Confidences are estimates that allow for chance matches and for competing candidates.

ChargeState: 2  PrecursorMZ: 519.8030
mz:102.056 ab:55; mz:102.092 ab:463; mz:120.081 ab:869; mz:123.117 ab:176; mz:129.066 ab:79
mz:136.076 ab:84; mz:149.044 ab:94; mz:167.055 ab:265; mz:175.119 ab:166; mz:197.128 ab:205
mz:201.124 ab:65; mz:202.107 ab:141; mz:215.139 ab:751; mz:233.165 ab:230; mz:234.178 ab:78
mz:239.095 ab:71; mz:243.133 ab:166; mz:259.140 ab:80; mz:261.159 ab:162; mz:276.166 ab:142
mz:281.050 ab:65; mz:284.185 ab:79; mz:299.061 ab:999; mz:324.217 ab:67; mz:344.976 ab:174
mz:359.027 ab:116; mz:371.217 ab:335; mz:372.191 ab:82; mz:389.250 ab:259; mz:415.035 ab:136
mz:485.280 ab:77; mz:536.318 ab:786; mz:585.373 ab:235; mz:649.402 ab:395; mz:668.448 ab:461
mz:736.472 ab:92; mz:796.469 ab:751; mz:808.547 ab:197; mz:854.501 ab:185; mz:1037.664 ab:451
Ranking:
#1 EIFLFITR (very high)
Mods: none
Monoisotopic mass: 1037.5910 Da
Mass error: +0.5 ppm
Cleavages seen: 6 of 7
Protein match: Sister chromatid cohesion protein PDS5 homolog A (pds5a, A1L1F4)
Residues: 110-117
Protein's organism: Danio rerio
Measured neutral mass: 1037.591 Da
Stretches of unproven order: E1-I2
Fragment matches: y(1)+ = 175.119, y(2)+ = 276.166, y(3)+ = 389.250, y(4)+ = 536.318, y(5)+ = 649.402, y(6)+ = 796.469, b(2)+ = 243.133, y(2)-NH3+ = 259.140, b(3)-H2O+ = 372.191, b(4)-H2O+ = 485.280, a(1)+ = 102.056, a(2)+ = 215.139, internal IF-CO = 233.165, internal IF = 261.159, immonium F = 120.081

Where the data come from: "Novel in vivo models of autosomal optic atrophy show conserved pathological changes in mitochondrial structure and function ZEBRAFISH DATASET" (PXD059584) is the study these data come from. The material is from Danio rerio. Experimental condition: material: larval heads. The protease used was trypsin. The peptides were measured on Q Exactive. The peak lists were processed by MaxQuant, which moves fragments of known charge to their 1+ m/z.